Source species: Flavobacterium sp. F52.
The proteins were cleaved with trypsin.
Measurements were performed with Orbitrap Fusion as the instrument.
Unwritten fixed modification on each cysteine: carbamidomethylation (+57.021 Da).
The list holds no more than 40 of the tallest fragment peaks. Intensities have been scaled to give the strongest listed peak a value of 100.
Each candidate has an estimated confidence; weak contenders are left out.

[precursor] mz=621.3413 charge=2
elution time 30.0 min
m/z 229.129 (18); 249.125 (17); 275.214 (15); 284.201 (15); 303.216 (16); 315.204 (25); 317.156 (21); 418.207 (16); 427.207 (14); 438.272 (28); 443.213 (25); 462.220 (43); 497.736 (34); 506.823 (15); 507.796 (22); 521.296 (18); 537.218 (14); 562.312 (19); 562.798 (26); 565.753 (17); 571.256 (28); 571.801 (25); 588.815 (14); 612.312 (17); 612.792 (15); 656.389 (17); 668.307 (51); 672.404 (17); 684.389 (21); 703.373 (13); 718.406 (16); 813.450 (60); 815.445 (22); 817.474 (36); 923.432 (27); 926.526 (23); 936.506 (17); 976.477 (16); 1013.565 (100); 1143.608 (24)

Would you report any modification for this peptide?
None.

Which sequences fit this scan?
{"VESLDLFYKK": "secure"}

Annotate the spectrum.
{"438.272": "y3", "562.798": "y9-H2O++", "571.801": "y9++", "813.450": "y6", "926.526": "y7", "1013.565": "y8"}

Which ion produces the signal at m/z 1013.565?
Peak m/z 1013.565 -> y8: the last 8 residues (SLDLFYKK), charge 1+.

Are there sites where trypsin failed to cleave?
Count: 1. Location: after K9.